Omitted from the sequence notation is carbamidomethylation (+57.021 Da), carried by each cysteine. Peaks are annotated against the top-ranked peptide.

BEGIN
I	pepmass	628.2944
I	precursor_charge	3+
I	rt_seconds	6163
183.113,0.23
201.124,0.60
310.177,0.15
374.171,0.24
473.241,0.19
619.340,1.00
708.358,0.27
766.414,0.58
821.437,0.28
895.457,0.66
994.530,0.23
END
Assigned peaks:
y5: 619.340
y5++: 310.177
y6: 766.414
y7: 895.457
y8: 994.530
a2: 201.124
internal EFP: 374.171
internal VEFP: 473.241
Rank 1: EVDTNDSGAVEFPEFVK
How sure: 90%
Modified residues: none | Calculated mass: 1881.8632 Da | Backbone bonds with an ion: 4 of 16 | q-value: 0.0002 | Protein match: EF-hand domain-containing protein (CHLRE_03g178350v5, A0A2K3DXK0) | Protein positions: 62-78 | Taxon: Chlamydomonas reinhardtii | Residues the ladder does not order: E1-A9, P13-K17

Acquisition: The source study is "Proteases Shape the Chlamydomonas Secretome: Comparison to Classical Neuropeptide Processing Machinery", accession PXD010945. Sample organism: Chlamydomonas reinhardtii. Conditions of this sample: material: soluble secretome of mating gametes; extract: SDS-PAGE gel slice, tryptic digest. Cleaved with trypsin. The peptides were measured on Orbitrap Fusion.